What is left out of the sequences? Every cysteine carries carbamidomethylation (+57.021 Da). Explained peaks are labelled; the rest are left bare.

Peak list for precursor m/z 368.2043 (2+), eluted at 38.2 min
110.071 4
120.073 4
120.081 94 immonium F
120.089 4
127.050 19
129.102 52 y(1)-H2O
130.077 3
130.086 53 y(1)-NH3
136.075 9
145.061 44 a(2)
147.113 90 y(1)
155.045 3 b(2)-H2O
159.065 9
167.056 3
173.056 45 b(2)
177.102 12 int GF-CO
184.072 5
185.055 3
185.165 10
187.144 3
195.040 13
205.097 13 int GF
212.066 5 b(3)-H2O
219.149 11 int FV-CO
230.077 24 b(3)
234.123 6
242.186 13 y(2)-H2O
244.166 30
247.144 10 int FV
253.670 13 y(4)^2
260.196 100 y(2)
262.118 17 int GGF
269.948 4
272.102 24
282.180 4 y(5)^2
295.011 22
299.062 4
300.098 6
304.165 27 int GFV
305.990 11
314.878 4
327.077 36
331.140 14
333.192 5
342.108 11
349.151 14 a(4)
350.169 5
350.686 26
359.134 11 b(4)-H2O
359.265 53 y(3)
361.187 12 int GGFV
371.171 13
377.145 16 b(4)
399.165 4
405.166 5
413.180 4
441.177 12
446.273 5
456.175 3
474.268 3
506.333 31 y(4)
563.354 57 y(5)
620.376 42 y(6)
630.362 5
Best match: DGGFVLK
Match probability: 0.99
Molecular formula: C34H54N8O10 | Monoisotopic mass: 734.3963 Da | Error: -3.0 ppm | Explained intensity: 71% | Backbone bonds with an ion: 6 of 6 | Protein: Obscurin-like protein 1 (OBSL1, O75147) | Species: Homo sapiens | Precursor neutral mass: 734.394 Da | Residues the ladder does not order: none

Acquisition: Origin (species): Homo sapiens. The proteins had been digested by trypsin. Fragmented using HCD.